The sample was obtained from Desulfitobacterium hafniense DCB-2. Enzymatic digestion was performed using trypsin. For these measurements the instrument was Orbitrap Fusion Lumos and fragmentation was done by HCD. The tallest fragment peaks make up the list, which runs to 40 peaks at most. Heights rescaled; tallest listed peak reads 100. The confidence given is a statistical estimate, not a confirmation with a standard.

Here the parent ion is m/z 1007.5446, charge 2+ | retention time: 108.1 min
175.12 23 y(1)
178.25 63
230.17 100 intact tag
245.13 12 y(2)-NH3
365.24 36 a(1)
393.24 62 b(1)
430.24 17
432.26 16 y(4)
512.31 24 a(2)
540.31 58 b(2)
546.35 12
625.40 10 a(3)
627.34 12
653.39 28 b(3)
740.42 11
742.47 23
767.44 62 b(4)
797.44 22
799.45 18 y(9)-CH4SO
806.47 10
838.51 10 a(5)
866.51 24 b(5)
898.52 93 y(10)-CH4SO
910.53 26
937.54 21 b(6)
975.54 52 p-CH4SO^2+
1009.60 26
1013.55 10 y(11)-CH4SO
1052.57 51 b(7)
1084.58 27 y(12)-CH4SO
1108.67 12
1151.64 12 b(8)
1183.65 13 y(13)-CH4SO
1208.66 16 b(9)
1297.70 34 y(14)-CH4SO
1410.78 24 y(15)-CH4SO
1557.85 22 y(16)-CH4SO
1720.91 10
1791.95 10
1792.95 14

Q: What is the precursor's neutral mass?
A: Taking the proton mass 1.00728 off the m/z and then multiplying by 2 gives 2013.075 Da.

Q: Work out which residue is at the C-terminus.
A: Arginine (R)

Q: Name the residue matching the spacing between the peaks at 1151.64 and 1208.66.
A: A gap of 57.02 fits glycine (G), residue mass 57.02.

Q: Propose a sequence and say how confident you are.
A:
- (+229.16)-YFLNVADVGLGGM(+15.99)AVSR (confident, 99%)